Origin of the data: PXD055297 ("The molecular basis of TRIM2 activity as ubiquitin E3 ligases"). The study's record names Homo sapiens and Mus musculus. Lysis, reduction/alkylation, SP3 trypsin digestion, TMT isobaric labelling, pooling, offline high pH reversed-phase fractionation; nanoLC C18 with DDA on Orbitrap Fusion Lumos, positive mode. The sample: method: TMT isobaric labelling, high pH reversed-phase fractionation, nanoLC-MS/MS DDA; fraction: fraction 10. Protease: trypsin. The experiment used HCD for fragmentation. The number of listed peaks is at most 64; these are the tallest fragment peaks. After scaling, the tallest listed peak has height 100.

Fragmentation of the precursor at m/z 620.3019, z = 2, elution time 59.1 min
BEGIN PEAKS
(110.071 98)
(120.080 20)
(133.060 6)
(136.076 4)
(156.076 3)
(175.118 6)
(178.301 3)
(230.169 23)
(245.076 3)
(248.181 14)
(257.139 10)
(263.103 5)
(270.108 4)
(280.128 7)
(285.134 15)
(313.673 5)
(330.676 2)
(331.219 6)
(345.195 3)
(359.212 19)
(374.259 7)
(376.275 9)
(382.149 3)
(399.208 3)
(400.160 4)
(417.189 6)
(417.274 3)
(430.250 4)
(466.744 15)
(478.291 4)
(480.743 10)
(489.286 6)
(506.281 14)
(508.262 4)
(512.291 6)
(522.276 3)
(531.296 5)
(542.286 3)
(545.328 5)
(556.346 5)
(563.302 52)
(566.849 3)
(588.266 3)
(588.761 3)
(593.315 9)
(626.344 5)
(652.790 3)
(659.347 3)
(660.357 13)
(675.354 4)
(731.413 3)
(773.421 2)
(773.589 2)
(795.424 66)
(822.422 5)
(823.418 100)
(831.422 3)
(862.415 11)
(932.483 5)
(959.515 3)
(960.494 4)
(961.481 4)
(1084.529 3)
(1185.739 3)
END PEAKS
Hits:
1) [+229.1629]-EFGPYHFN	99%
Formula: C57[13C]4H79N12[15N]O15 | Monoisotopic mass: 1238.5923 Da | Mass error: -2.5 ppm | Matched intensity: 70% | Source protein: Probable glutathione peroxidase 8 (Gpx8, Q9D7B7) | Residues: 95-102 | Precursor neutral mass: 1238.589 Da | Cleavage: one end was not made by the enzyme
Ion assignments: 110.07 -> imm(H), 120.08 -> imm(F), 133.06 -> y1, 136.08 -> imm(Y), 230.17 -> whole tag, 257.14 -> int HF-CO, 263.10 -> y2-NH3, 280.13 -> y2, 285.13 -> int HF, 331.22 -> a1, 359.21 -> b1, 400.16 -> y3-NH3, 417.19 -> y3, 478.29 -> a2, 480.74 -> b6^2, 506.28 -> b2, 563.30 -> b3, 660.36 -> b4, 795.42 -> a5, 823.42 -> b5